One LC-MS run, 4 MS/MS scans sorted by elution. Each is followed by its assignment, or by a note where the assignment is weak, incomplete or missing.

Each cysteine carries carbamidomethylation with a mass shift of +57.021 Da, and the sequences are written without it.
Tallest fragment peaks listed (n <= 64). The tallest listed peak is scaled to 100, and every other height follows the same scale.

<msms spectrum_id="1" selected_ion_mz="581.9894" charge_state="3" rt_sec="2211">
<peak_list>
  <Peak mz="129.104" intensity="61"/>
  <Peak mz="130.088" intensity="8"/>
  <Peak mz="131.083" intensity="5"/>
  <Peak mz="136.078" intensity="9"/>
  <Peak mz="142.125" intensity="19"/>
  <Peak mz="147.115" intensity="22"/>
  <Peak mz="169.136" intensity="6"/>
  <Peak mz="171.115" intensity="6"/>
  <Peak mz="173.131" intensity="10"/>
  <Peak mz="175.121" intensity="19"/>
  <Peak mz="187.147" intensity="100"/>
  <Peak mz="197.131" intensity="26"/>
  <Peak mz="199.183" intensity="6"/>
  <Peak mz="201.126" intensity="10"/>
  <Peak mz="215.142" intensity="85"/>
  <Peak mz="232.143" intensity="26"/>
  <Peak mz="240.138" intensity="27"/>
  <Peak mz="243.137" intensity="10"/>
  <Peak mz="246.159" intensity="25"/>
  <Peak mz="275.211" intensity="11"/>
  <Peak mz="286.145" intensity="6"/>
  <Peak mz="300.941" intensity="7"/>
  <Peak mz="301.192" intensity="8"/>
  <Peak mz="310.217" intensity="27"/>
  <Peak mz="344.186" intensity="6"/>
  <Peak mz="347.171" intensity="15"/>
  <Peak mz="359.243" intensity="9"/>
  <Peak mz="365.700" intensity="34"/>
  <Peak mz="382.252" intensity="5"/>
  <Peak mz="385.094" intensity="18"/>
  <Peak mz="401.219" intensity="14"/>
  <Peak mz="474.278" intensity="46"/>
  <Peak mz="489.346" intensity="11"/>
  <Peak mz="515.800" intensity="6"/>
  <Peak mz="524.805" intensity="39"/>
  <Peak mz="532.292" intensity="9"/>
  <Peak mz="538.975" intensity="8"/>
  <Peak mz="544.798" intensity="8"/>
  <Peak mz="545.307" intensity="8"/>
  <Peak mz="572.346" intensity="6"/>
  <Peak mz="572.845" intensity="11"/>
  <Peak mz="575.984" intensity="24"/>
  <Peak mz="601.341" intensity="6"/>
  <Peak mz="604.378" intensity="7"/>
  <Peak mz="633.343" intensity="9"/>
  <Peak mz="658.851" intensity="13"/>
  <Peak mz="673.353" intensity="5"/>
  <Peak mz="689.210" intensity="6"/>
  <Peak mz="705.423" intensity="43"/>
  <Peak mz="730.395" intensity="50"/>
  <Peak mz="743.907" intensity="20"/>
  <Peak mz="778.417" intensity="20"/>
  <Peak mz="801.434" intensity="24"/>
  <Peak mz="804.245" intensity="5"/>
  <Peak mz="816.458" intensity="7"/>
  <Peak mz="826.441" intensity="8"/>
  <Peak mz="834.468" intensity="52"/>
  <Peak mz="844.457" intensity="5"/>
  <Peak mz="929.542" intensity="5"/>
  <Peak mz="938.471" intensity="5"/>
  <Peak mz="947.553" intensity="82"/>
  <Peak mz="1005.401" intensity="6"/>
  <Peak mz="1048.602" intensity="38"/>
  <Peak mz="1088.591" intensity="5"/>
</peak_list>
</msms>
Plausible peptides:
#1 EKGIDISTVAPTGKN(deam)GR, confident
Precursor mass error: +17.2 ppm | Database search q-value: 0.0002 | Protein match: Dihydrolipoamide acetyltransferase component of pyruvate dehydrogenase complex (RAK27_16750, A0AAW9K7Y3) | Neutral mass: 1742.946 Da | Order not fixed by the main ion series: G3-I4, S7-T8, G13-K14
Ion assignments: {"175.121": "y_1 +R", "232.143": "y_2 +G", "347.171": "y_3 +N(deam)", "532.292": "y_5 +GK", "633.343": "y_6 +T", "730.395": "y_7 +P", "365.700": "y_7^2", "801.434": "y_8 +A", "401.219": "y_8^2", "1088.591": "y_11 +STV", "544.798": "y_11^2", "601.341": "y_12^2 +I", "658.851": "y_13^2 +D", "743.907": "y_15^2 +GI", "538.975": "y_16^3 +K", "844.457": "b_8", "240.138": "b_2-H2O", "826.441": "b_8-H2O", "816.458": "a_8", "575.984": "p-H2O^3", "286.145": "int(GID)"}

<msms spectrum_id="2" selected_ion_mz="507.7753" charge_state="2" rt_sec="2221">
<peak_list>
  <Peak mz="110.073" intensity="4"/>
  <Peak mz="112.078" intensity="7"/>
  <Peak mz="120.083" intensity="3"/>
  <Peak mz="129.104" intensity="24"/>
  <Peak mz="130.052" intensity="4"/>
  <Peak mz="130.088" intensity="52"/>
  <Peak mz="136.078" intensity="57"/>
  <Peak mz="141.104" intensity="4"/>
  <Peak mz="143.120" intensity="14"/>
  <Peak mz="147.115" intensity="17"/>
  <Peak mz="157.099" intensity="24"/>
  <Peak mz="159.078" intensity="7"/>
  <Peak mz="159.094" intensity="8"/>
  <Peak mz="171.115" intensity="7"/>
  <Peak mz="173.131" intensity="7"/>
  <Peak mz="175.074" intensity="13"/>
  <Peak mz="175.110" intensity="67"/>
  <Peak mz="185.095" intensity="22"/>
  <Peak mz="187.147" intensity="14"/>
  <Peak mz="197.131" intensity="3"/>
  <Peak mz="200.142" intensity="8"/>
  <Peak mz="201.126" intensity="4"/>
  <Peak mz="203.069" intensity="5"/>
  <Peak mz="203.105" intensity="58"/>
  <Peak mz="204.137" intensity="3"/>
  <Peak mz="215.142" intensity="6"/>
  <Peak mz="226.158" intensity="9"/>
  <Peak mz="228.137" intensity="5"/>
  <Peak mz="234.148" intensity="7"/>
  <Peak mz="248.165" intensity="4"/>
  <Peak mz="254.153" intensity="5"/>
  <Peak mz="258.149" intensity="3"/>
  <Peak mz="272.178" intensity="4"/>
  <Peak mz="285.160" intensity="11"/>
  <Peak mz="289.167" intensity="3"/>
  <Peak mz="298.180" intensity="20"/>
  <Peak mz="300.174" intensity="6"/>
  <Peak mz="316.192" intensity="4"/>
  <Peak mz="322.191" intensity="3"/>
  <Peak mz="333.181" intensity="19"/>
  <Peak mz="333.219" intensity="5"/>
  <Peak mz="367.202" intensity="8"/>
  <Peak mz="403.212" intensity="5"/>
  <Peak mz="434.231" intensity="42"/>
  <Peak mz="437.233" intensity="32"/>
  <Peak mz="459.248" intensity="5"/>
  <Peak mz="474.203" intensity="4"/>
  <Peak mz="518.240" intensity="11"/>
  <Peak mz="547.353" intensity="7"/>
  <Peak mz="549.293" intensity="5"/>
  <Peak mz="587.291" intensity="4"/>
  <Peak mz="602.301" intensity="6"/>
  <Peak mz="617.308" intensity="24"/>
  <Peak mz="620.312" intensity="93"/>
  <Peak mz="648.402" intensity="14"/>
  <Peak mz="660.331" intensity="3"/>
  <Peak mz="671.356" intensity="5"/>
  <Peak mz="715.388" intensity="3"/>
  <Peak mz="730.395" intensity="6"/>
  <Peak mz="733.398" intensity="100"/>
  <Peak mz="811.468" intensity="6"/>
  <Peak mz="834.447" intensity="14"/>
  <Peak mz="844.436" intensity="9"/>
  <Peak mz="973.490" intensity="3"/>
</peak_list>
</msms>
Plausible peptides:
#1 GLNIVN(deam)NNR, likely
Neutral mass: 1013.536 Da
Ion assignments: {"289.167": "y_2 +NR", "403.212": "y_3 +N", "518.240": "y_4 +N(deam)", "617.308": "y_5 +V", "730.395": "y_6 +I", "844.436": "y_7 +N", "171.115": "b_2 +GL", "285.160": "b_3 +N", "143.120": "a_2"}

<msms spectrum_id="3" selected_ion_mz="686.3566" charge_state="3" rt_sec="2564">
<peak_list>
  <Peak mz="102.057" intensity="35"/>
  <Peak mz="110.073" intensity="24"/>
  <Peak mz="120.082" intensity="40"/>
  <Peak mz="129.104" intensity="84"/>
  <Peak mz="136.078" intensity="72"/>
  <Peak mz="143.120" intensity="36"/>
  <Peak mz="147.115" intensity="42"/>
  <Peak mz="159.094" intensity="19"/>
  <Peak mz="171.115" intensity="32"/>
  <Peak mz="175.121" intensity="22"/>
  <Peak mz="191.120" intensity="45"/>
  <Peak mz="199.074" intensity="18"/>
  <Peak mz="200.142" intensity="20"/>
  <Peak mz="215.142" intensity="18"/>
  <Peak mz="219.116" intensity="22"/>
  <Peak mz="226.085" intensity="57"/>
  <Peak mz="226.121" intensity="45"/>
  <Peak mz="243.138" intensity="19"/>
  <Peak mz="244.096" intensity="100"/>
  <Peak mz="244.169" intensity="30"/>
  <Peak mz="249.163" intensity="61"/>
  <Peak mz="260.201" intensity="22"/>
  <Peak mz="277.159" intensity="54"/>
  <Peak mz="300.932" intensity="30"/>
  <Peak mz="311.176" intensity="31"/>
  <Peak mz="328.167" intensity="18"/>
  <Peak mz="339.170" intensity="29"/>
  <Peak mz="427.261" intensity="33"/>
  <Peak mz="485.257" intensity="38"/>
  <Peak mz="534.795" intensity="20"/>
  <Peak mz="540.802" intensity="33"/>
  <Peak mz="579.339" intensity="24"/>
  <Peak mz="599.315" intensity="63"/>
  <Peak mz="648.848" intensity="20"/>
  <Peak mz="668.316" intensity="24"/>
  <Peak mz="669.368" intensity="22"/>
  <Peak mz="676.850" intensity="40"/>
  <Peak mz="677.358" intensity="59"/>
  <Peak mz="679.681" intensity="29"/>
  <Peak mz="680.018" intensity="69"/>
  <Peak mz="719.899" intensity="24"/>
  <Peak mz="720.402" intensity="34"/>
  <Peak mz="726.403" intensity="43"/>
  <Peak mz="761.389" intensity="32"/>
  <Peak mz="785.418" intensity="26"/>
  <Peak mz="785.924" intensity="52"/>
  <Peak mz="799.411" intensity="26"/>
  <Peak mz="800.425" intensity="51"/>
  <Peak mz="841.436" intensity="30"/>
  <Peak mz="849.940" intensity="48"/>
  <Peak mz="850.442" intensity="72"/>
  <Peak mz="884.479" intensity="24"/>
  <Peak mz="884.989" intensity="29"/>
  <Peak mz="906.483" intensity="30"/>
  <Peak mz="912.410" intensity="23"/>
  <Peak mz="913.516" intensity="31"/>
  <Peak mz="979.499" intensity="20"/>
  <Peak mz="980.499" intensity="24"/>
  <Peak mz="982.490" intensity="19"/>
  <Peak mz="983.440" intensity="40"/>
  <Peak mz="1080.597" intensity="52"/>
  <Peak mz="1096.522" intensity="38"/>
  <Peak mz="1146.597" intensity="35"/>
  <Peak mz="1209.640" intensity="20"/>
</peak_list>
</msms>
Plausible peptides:
#1 ENIEMTKEPEKFQLYR via the M+2 peak, confident
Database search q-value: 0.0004 | Protein match: 16S rRNA (Guanine(966)-N(2))-methyltransferase RsmD (rsmD, A0AAW9K7Z3) | Neutral mass: 2056.048 Da (M+2 peak) | Order not fixed by the main ion series: E1-N2, P9-K11, F12-Y15
Ion assignments: {"175.121": "y_1 +R", "726.403": "y_5", "1080.597": "y_8 +PEK", "540.802": "y_8^2", "1209.640": "y_9 +E", "669.368": "y_10^2 +K", "719.899": "y_11^2 +T", "785.418": "y_12^2 +M", "849.940": "y_13^2 +E", "906.483": "y_14^2 +I", "244.096": "b_2 +EN", "226.085": "b_2-H2O", "339.170": "b_3-H2O", "102.057": "a_1", "679.681": "p-H2O^3", "680.018": "p-NH3^3", "120.082": "immonium F", "136.078": "immonium Y", "720.402": "y_11^2 isotope", "785.924": "y_12^2 isotope", "850.442": "y_13^2 isotope"}

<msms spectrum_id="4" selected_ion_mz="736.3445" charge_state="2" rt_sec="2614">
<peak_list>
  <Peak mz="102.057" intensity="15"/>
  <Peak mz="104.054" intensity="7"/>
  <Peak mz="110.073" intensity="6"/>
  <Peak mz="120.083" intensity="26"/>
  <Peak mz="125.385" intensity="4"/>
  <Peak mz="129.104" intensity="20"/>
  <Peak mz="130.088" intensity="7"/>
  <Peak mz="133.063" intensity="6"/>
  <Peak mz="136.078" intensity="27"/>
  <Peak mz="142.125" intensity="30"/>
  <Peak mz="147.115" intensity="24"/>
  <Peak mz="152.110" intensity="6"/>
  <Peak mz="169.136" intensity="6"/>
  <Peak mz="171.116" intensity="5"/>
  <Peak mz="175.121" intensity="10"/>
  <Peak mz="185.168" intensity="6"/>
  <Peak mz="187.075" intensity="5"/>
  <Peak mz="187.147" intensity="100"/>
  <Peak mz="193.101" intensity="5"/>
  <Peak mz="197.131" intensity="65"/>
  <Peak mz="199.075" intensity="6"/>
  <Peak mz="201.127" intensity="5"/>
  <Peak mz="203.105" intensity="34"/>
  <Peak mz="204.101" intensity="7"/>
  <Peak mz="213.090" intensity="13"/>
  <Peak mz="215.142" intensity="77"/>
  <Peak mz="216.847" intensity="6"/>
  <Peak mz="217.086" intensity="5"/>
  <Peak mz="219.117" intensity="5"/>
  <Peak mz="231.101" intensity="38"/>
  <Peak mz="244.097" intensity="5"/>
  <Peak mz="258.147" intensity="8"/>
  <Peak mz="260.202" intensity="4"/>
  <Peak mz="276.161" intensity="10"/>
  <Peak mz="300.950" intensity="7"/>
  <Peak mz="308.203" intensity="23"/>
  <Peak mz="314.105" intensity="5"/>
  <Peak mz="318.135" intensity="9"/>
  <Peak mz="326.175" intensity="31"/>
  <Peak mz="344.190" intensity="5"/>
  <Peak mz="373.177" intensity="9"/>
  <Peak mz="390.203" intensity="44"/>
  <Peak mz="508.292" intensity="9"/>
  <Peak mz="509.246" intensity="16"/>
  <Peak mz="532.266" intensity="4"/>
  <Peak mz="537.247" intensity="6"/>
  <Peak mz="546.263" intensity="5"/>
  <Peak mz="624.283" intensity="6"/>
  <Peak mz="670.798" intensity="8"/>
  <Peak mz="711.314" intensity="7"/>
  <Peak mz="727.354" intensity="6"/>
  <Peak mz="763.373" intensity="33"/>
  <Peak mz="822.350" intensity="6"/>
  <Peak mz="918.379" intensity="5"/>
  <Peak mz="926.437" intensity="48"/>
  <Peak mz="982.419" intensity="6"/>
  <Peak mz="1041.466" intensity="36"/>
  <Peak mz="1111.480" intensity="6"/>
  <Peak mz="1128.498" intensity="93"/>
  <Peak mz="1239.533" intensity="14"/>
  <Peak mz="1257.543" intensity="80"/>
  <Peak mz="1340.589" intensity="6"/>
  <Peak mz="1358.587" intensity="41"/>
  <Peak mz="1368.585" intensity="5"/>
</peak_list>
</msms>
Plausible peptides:
#1 ITESDYN(-nh3)YINEK, likely
Neutral mass: 1470.674 Da
Ion assignments: {"147.115": "y_1 +K", "276.161": "y_2 +E", "390.203": "y_3 +N", "763.373": "y_6 +N(-nh3)YI", "926.437": "y_7 +Y", "1041.466": "y_8 +D", "1128.498": "y_9 +S", "1257.543": "y_10 +E", "1358.587": "y_11 +T", "215.142": "b_2 +IT", "344.190": "b_3 +E", "129.104": "y_1-H2O", "130.088": "y_1-NH3", "258.147": "y_2-H2O", "373.177": "y_3-NH3", "1111.480": "y_9-NH3", "1239.533": "y_10-H2O", "1340.589": "y_11-H2O", "670.798": "y_11-H2O^2", "197.131": "b_2-H2O", "326.175": "b_3-H2O", "187.147": "a_2", "199.075": "int(ES-H2O)", "203.105": "int(TE-CO)", "213.090": "int(TE-H2O)", "217.086": "int(ES)", "231.101": "int(TE)", "244.097": "int(NE)", "318.135": "int(TES)", "102.057": "immonium E", "136.078": "immonium Y"}

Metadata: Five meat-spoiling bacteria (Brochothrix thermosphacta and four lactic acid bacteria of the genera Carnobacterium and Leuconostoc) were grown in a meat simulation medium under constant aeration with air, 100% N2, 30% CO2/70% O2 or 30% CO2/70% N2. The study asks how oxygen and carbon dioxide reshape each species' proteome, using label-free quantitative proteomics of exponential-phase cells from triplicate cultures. Sample details: material: bacterial cells; medium: meat simulation medium; time: exponential growth phase. Proteolysis: trypsin. Spectra were recorded on Q Exactive HF-X using HCD fragmentation.